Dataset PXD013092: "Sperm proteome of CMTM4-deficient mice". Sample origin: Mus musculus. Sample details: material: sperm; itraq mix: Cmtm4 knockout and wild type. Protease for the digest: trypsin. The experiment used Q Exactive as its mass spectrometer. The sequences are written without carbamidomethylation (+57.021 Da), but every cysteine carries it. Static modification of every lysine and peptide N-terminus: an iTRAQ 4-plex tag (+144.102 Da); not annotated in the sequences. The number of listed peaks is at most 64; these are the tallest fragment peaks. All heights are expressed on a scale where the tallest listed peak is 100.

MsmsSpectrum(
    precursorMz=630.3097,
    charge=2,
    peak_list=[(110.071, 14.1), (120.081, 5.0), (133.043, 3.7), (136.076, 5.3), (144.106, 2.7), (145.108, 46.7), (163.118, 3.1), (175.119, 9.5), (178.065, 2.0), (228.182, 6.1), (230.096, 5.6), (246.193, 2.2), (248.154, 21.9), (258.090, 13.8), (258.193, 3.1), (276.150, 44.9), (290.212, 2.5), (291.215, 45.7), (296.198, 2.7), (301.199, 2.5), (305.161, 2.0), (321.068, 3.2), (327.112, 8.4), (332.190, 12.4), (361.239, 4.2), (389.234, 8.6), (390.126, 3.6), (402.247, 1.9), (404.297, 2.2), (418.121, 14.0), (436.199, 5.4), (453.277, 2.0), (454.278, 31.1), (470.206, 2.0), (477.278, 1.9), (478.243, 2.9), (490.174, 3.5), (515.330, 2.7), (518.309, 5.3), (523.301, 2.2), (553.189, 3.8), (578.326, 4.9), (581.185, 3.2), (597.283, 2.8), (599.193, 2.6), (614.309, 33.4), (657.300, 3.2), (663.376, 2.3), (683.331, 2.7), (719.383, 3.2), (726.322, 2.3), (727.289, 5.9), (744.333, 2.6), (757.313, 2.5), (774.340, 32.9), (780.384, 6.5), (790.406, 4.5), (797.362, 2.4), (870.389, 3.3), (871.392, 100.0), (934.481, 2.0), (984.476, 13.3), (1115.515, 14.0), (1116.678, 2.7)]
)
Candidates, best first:
1) MLPCCYK [99%]
Monoisotopic mass: 1258.6116 Da
Precursor error: -5.4 ppm
Matched intensity: 71%
Bonds covered: 6 of 6
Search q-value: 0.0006
Peak assignments:
133.04 → immonium C(cam)
136.08 → immonium Y
145.11 → whole tag
230.10 → int. PC-CO
248.15 → a1
258.09 → int. PC
276.15 → b1
291.22 → y1
321.07 → int. CC
361.24 → a2
389.23 → b2
418.12 → int. PCC
436.20 → y5++
454.28 → y2
581.19 → int. PCCY
597.28 → y3-NH3
614.31 → y3
757.31 → y4-NH3
774.34 → y4
871.39 → y5
984.48 → y6